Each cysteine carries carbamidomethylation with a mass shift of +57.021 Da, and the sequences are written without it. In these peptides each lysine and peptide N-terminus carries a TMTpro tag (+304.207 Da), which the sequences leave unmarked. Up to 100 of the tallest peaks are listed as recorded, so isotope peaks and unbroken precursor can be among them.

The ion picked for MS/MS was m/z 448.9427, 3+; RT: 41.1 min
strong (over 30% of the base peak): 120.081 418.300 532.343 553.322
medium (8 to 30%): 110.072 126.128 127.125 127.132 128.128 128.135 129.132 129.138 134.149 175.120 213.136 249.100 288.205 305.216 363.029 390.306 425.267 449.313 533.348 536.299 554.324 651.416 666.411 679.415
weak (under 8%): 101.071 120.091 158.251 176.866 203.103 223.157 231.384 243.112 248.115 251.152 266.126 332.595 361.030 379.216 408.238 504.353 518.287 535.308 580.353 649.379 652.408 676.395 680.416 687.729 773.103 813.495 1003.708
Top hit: LNFLQHIR 85% / LNFLQHLR 15%
Mass alone cannot separate the I and L versions.
Modified residues: only the fixed ones; Formula: C56[13C]7H102N16[15N]2O14; Theoretical neutral mass: 1343.7998 Da; Precursor error: +4.8 ppm; Cleavages seen: 7 of 7; Observed mass: 1343.806 Da
Fragment matches for the first candidate:
101.07  Q immonium
110.07  H immonium
120.08  F immonium
126.13  reporter ion
127.13  reporter ion
127.13  reporter ion
128.13  reporter ion
128.14  reporter ion
129.13  reporter ion
129.14  reporter ion
134.15  reporter ion
175.12  y1
213.14  y3++
223.16  internal HI-CO
251.15  internal HI
266.13  internal QH
288.21  y2
305.22  cleaved tag
390.31  a1
408.24  y3-NH3
418.30  b1
425.27  y3
504.35  a2
532.34  b2
533.35  b2 isotope
536.30  y4-NH3
553.32  y4
554.32  y4 isotope
649.38  y5-NH3
651.42  a3
666.41  y5
679.42  b3
680.42  b3 isotope

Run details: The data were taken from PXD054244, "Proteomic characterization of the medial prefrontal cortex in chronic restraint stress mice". Origin (species): Mus musculus. The sample: material: medial prefrontal cortex. Proteins were subjected to digestion with trypsin. The instrument in this experiment was Orbitrap Fusion Lumos.